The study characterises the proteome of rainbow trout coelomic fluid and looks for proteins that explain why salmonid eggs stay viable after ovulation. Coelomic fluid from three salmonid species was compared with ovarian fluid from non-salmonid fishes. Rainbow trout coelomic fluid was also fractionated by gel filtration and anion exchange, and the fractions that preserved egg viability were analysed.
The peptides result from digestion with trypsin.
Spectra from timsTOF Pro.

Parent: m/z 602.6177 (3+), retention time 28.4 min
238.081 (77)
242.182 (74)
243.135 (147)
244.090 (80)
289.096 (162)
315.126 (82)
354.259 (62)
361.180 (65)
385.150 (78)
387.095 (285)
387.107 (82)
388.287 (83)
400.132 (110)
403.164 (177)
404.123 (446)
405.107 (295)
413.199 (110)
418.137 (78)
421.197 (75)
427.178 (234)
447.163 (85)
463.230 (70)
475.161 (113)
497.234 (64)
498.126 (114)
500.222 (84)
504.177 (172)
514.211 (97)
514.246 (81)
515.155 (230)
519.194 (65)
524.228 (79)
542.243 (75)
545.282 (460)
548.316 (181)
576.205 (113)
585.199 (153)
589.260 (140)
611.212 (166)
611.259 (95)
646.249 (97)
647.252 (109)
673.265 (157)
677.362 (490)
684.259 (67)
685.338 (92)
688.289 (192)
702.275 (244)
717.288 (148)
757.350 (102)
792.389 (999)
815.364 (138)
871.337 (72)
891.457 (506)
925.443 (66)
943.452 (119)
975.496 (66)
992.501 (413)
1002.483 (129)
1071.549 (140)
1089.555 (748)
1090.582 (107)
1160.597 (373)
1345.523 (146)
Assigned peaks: 388.287 -> y3 | 548.316 -> y4 | 677.362 -> y5 | 792.389 -> y6 | 891.457 -> y7 | 992.501 -> y8 | 1089.555 -> y9 | 545.282 -> y9^2 | 1160.597 -> y10 | 243.135 -> b2 | 403.164 -> b3 | 646.249 -> b5 | 717.288 -> b6 | 1071.549 -> y9-H2O | 385.150 -> b3-H2O | 244.090 -> int. QD | 289.096 -> int. C(cam)Q | 315.126 -> int. QDA | 387.095 -> int. DEC(cam)-H2O | 404.123 -> int. C(cam)QD | 405.107 -> int. DEC(cam) | 413.199 -> int. PTVD | 418.137 -> int. EC(cam)Q | 475.161 -> int. C(cam)QDA | 504.177 -> int. VDEC(cam) | 542.243 -> int. PTVDE | 702.275 -> int. PTVDEC(cam)
Top hit: IEC(cam)QDAPTVDEC(cam)IKK (confidence 0.99)
Modifications: carbamidomethylation on C3 and carbamidomethylation on C12 | Monoisotopic mass: 1804.8335 Da | Mass error: -1.3 ppm | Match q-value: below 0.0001